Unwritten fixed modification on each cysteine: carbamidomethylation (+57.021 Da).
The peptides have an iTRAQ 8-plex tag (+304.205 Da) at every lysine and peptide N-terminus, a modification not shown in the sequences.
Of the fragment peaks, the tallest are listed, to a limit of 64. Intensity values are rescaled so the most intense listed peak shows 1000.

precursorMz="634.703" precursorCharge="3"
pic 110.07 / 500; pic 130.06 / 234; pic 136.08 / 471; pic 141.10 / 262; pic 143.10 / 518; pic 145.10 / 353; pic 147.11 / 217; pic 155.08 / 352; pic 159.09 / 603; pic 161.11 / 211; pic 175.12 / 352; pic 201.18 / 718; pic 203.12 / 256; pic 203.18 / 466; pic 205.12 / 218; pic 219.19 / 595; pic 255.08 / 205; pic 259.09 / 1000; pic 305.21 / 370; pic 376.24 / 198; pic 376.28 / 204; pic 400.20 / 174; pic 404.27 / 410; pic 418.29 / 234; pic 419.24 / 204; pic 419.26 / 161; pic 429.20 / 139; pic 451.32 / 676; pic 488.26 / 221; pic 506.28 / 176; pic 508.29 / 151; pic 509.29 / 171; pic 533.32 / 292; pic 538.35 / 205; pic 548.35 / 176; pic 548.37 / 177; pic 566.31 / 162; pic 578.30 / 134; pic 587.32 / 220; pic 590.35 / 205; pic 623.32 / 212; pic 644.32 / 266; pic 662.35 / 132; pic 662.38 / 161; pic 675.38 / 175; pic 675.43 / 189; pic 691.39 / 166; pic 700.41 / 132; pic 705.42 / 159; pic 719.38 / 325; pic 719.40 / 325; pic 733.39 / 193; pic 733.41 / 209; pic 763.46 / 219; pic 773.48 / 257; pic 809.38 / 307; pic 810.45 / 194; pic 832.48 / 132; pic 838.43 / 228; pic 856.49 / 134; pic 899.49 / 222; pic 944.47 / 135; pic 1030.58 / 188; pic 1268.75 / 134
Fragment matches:
* 451.32 = y1
* 548.37 = y2
* 773.48 = y5
* 404.27 = b1
* 590.35 = b2
* 719.40 = b3
* 1030.58 = b6
* 899.49 = b5-H2O
* 691.39 = a3
* 159.09 = imm(W)
* 305.21 = whole tag
Top candidate: VWEPTLVPGAPK
Match confidence: 99%
Modifications: only the fixed ones; Molecular formula: C76[13C]14H144N20[15N]2O22; Calculated mass: 1901.1236 Da; Intensity explained: 21%; Bonds covered: 7 of 11; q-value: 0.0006; Protein match: AB hydrolase-1 domain-containing protein (Ahy_B04g072242, A0A444ZMU5); Protein's organism: Arachis hypogaea; Neutral mass: 1901.087 Da; Order taken from the database: P4-L6, P8-A10

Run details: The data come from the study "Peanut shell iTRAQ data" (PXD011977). The sample was obtained from Arachis hypogaea. Recorded for this sample: run type: fraction series; material: shell; extract: high-pH reversed-phase peptide fraction; itraq channels: mixed treatment conditions. Cleavage enzyme: trypsin. Acquisition was done on TripleTOF 5600.